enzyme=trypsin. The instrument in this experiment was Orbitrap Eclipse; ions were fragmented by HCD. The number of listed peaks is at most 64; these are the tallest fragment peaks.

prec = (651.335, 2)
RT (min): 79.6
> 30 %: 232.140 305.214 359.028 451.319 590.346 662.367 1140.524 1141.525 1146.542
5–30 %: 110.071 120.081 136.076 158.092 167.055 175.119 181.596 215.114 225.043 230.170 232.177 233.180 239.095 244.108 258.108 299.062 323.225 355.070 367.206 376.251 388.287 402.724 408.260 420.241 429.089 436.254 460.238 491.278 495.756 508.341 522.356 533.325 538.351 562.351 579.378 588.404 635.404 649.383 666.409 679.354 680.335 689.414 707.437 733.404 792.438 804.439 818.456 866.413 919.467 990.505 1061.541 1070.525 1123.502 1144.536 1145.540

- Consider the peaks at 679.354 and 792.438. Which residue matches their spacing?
  The residue mass of leucine or isoleucine (L/I) is 113.084, which matches the gap of 113.084.

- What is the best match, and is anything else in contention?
  (+304.21)-MWGLYDGR 99%

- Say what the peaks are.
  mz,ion
175.119,y1
232.140,y2
680.335,y6
866.413,y7
436.254,b1
679.354,b3
792.438,b4
1070.525,b6
158.092,y1-NH3
215.114,y2-NH3
408.260,a1
136.076,imm. Y
305.214,cleaved tag